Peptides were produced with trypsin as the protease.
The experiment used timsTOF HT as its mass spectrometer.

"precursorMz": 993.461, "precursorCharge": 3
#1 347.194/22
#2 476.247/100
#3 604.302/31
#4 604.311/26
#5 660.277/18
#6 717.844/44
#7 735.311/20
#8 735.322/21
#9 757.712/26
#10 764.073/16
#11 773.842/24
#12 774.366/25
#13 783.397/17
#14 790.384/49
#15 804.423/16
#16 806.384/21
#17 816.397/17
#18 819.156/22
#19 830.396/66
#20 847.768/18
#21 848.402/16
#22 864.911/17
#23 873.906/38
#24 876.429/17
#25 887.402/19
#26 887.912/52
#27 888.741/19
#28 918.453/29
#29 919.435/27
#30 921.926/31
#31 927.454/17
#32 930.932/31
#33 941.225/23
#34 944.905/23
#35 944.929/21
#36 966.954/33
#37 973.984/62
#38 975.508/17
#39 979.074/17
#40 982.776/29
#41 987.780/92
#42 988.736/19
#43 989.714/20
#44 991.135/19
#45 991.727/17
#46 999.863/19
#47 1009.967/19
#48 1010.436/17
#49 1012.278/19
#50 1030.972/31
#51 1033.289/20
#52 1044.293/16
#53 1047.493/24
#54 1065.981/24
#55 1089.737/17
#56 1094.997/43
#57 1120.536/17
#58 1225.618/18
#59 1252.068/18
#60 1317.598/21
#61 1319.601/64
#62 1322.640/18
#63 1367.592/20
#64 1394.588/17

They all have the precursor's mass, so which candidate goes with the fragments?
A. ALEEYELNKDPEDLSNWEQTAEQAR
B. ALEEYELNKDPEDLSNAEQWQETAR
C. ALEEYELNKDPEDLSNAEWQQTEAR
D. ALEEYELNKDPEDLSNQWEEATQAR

ALEEYELNKDPEDLSNAEQWQETAR, labeled B. A count of matched b and y ions gives 11 for A, 19 for B, 17 for C and 11 for D.

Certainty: very strong
Marked peaks: 476.247 (y4+); 604.302 (y5+); 735.322 (b6+); 773.842 (b13++); 774.366 (y13++); 790.384 (y6+); 830.396 (b14++); 848.402 (b7+); 864.911 (b15-H2O++); 873.906 (b15++); 887.402 (y15++); 918.453 (y7+); 921.926 (b16-H2O++); 930.932 (b16++); 944.929 (y16++); 987.780 (precursor-NH3+++); 1030.972 (b18++); 1047.493 (y8+); 1065.981 (y18++); 1094.997 (b19++); 1252.068 (b21++); 1319.601 (y11+)